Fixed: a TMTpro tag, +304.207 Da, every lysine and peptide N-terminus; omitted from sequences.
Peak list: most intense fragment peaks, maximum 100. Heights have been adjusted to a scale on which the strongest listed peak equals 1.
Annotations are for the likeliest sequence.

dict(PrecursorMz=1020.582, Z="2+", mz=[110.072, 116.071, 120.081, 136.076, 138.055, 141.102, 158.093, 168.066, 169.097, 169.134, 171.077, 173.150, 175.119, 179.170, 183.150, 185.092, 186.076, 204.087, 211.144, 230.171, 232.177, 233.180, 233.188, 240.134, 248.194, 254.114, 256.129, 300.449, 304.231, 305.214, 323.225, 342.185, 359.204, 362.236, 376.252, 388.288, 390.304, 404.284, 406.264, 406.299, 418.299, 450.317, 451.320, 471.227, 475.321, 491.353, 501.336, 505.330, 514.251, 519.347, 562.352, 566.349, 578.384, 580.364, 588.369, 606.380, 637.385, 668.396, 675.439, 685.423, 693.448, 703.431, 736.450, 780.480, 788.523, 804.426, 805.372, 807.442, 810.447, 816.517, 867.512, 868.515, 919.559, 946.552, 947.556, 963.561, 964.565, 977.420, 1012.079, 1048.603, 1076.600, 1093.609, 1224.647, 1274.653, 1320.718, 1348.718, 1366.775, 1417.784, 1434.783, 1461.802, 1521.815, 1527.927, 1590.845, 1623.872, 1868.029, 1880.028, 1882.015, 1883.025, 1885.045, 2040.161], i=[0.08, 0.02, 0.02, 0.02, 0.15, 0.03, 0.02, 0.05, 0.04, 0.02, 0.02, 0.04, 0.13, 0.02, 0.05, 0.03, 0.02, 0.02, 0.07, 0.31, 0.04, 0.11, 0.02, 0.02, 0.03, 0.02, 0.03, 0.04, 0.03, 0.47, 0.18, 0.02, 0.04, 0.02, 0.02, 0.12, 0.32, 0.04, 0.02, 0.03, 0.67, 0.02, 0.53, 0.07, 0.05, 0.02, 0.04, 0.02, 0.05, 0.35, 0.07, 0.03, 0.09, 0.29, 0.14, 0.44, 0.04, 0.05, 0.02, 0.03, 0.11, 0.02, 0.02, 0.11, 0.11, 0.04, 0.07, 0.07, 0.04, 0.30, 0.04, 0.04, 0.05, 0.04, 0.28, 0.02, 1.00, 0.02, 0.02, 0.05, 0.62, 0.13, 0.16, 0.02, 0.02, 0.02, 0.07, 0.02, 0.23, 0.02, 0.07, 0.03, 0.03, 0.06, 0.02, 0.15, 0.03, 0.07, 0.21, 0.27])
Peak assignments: {"451.320": "y1", "580.364": "y2", "693.448": "y3", "780.480": "y4", "867.512": "y5", "964.565": "y6", "1093.609": "y7", "1224.647": "y8", "1434.783": "y10", "1521.815": "y11", "418.299": "b1", "519.347": "b2", "606.380": "b3", "703.431": "b4", "816.517": "b5", "947.556": "b6", "1076.600": "b7", "562.352": "y2-H2O", "675.439": "y3-H2O", "946.552": "y6-H2O", "1320.718": "y9-NH3", "501.336": "b2-H2O", "588.369": "b3-H2O", "685.423": "b4-H2O", "390.304": "a1", "491.353": "a2", "578.384": "a3", "788.523": "a5", "919.559": "a6", "1048.603": "a7", "2040.161": "precursor", "183.150": "int(PL-CO)", "185.092": "int(SP)", "211.144": "int(PL)", "342.185": "int(PLM)", "471.227": "int(PLME)", "514.251": "int(PSSIE)", "305.214": "whole tag"}
Peptide: ITSPLMEPSSIEK [firm, 99%]
Molecular formula: C78[13C]14H156N16[15N]4O28S
Theoretical neutral mass: 2039.1470 Da
Bond coverage: 12 of 12
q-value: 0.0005
Organism: Homo sapiens

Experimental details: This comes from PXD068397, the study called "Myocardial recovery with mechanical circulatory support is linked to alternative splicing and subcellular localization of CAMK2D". Organism of origin: Homo sapiens. The digest was prepared with trypsin. The instrument was Q Exactive HF-X. Processing: isotope clusters collapsed and converted to charge 1; other peaks left as measured.